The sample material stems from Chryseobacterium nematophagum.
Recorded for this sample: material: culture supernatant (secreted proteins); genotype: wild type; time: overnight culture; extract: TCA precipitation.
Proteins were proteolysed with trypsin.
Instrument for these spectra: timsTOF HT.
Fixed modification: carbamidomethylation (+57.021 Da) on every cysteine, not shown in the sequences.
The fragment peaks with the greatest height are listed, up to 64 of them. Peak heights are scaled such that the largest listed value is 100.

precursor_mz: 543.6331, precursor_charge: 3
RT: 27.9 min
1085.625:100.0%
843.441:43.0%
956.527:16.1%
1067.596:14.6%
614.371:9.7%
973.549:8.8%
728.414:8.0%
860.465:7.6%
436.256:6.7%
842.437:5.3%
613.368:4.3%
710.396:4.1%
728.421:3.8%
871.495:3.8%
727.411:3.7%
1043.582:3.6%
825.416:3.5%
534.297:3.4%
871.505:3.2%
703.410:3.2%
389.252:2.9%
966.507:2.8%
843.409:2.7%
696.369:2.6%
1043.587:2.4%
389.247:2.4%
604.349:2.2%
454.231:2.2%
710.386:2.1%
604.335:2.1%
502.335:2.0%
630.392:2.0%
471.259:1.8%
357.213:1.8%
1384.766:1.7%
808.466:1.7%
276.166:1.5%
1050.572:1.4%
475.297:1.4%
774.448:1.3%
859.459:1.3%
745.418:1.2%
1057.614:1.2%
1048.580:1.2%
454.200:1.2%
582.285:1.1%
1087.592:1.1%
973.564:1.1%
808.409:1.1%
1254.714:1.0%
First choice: LMNQVATPAVETAKR (90%)
PTMs: none | Elemental formula: C69H121N21O22S | Bonds covered: 7 of 14 | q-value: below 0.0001 | Neutral mass: 1627.877 Da
Annotation: 436.26 -> y8++; 475.30 -> y4; 604.34 -> y5; 703.41 -> y6; 774.45 -> y7; 871.50 -> y8; 1043.58 -> y10; 1384.77 -> y13